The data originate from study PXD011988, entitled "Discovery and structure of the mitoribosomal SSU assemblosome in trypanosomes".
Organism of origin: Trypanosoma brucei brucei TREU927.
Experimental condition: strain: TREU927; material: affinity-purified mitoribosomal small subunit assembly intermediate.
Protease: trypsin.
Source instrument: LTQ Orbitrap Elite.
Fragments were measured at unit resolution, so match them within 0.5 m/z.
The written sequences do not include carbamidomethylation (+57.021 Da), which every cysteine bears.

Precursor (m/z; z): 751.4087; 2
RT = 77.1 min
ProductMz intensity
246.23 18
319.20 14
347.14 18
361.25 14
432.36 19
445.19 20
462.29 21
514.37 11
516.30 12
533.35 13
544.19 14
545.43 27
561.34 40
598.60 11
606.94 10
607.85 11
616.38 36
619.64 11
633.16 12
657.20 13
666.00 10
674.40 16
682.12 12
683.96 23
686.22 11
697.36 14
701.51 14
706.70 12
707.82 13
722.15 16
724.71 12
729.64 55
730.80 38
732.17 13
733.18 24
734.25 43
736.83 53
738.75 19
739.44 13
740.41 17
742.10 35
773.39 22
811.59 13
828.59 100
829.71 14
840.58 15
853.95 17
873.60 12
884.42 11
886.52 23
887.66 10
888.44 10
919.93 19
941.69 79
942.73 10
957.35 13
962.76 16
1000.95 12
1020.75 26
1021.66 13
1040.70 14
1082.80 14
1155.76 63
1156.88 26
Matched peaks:
| m/z | ion |
|---|---|
| 246.23 | y2 +VK |
| 361.25 | y3 +D |
| 432.36 | y4 +A |
| 545.43 | y5 +L |
| 616.38 | y6 +A |
| 729.64 | y7 +L |
| 828.59 | y8 +V |
| 941.69 | y9 +I |
| 1040.70 | y10 +V |
| 1155.76 | y11 +D |
| 347.14 | b2 +WC |
| 462.29 | b3 +D |
| 561.34 | b4 +V |
| 674.40 | b5 +I |
| 773.39 | b6 +V |
| 886.52 | b7 +L |
| 811.59 | y8-NH3 |
| 319.20 | a2 |
| 533.35 | a4 |
| 742.10 | prec-H2O²⁺ |
| 829.71 | y8 13C |
| 887.66 | b7 13C |
| 942.73 | y9 13C |
| 1156.88 | y11 13C |
Interpretation: WCDVIVLALADVK [firm, 99%]
Modifications: only the fixed ones | Elemental formula: C69H112N16O19S | Monoisotopic mass: 1500.8010 Da | Error: +1.2 ppm | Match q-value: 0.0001